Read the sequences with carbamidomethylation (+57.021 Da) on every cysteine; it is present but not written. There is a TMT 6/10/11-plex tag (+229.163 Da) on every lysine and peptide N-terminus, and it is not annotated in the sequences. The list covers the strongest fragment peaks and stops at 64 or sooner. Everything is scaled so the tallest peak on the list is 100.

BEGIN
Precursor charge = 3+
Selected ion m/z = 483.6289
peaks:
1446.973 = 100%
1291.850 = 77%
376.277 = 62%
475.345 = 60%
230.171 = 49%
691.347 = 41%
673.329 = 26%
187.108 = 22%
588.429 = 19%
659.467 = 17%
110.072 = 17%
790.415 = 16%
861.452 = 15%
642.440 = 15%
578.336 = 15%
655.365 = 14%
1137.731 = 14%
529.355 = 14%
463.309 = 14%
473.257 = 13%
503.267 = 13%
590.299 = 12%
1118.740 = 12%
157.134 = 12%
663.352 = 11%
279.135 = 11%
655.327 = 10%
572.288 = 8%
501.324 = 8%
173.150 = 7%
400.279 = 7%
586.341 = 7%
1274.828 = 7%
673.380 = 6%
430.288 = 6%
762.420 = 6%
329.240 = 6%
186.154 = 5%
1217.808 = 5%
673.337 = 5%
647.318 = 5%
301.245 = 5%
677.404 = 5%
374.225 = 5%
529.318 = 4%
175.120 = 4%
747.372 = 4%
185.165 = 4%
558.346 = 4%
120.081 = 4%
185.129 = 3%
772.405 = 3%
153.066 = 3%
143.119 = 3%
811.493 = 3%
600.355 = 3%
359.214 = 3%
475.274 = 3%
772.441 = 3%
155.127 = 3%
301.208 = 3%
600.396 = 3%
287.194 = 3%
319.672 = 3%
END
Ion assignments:
376.28 → y1
475.35 → y2
588.43 → y3
659.47 → y4
287.19 → b1
374.23 → b2
503.27 → b3
590.30 → b4
691.35 → b5
790.42 → b6
861.45 → b7
642.44 → y4-NH3
572.29 → b4-H2O
673.34 → b5-H2O
772.41 → b6-H2O
475.27 → a3
663.35 → a5
762.42 → a6
230.17 → tag ion
Proposed peptides: {"GSESTVAIVK": "99%"}
Formula: C58[13C]8H115N13[15N]2O20
Precursor error: -0.2 ppm
Share of listed intensity explained: 42%
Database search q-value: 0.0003
Specificity: one end was not made by the enzyme
Residues whose order the peaks leave open: none

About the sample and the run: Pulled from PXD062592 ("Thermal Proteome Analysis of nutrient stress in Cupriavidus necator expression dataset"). Organism of origin: Cupriavidus necator H16. Sample conditions: strain: H16; material: cells. The digest was prepared with trypsin. Which instrument? Q Exactive. Note that fragments of known charge are reported as if singly charged.